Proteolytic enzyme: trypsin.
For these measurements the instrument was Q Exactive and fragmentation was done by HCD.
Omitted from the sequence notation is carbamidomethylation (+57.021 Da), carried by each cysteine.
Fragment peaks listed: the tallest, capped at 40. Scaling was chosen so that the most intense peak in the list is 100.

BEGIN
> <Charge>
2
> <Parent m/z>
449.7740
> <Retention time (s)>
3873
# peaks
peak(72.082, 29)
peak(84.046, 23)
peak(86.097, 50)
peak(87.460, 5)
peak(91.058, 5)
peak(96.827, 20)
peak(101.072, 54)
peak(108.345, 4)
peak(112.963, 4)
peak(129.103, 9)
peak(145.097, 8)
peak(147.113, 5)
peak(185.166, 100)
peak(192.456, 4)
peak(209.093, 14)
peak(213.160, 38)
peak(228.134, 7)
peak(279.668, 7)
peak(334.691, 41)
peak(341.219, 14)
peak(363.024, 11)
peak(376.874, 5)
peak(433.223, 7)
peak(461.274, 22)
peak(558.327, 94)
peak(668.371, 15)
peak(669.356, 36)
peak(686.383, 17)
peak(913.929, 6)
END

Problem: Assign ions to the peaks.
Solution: {"147.11": "y1", "461.27": "y5", "558.33": "y6", "279.67": "y6 2+", "686.38": "y7", "213.16": "b2", "341.22": "b3", "129.10": "y1-H2O", "668.37": "y7-H2O", "669.36": "y7-NH3", "334.69": "y7-H2O 2+", "185.17": "a2", "228.13": "internal VQ", "72.08": "imm. V", "84.05": "imm. Q-NH3", "86.10": "imm. L/I", "101.07": "imm. Q"}

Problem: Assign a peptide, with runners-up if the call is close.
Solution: LVQPGGSLK
Confidence: very high, 98%